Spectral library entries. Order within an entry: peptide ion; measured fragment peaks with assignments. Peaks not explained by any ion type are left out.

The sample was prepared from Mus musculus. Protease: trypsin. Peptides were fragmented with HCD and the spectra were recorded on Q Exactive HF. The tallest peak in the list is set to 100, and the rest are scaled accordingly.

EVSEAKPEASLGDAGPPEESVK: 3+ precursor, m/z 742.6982
127.086 9 int(GP-CO)
129.103 39 y1-H2O
147.112 23 y1
155.082 12 int(GP)
200.140 15 int(AK)
201.123 84 a2
211.108 18 b2-H2O
217.082 14 int(SE)
229.118 27 b2
286.140 16 int(LGD)
288.119 19 int(SEA)
298.139 21 b3-H2O
333.214 13 y3
393.205 64 y7++
427.182 9 b4-H2O
516.233 11 b5
657.313 11 b13++
688.350 46 y6
785.404 100 y7
842.425 96 y8
913.464 38 y9
999.479 21 y20++
1010.471 25 b10-H2O
1028.481 36 b10
1085.507 69 y11
1582.743 13 y16
Match confidence: 99%

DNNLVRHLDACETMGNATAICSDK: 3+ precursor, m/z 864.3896
129.102 48 y1-H2O
147.113 17 y1
230.077 20 b2
251.151 17 int(HL)
344.121 21 b3
349.171 18 y3
425.219 15 b7++
452.180 47 y4
481.763 15 b8++
539.275 64 b9++
565.263 20 y5
574.794 40 b10++
626.298 39 b11++
636.298 22 y6
690.818 69 b12++
712.374 15 b6
719.333 21 y7-H2O
732.338 84 b13-H2O++
737.347 32 y7
741.344 63 b13++
808.391 25 y8
835.369 16 b15++
849.433 27 b7
892.392 14 b16++
922.426 22 y9
962.512 17 b8
979.451 100 y10
1077.533 14 b9
1110.489 42 y11
1211.541 26 y12
Match confidence: 99%

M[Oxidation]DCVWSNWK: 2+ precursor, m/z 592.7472
129.102 79 y1-H2O
130.086 48 y1-NH3
147.113 100 y1
159.092 53 imm(W)
199.071 21 b2-CH4SO
263.070 47 b2
333.193 21 y2
366.079 37 b3
534.265 42 y4
720.346 62 y5
819.414 21 y6
922.422 25 y7
Match confidence: 99%

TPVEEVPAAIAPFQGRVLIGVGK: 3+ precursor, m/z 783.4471
120.081 12 imm(F)
129.102 11 y1-H2O
147.113 11 y1
169.097 9 int(PA)
169.134 11 int(PV-CO)
171.113 17 a2
197.128 10 int(PV)
199.107 18 b2
204.134 19 y2
229.119 7 int(VE)
240.134 21 int(PAA)
298.177 15 b3
326.171 10 int(PVE)
353.219 15 int(PAAI)
358.161 17 int(VEE)
360.224 15 y4
424.254 15 int(PAAIA)
427.218 13 b4
455.214 14 int(PVEE)
554.283 10 int(PVEEV)
556.262 35 b5
627.339 9 a6
635.885 18 y12++
637.319 8 b6-H2O
655.329 22 b6
671.402 13 y13++
847.509 100 y17++
894.448 10 b9
897.035 11 y18++
1026.094 9 y20++
1026.590 13 y20++ isotope
1270.764 44 y12
1341.802 20 y13
Match confidence: 99%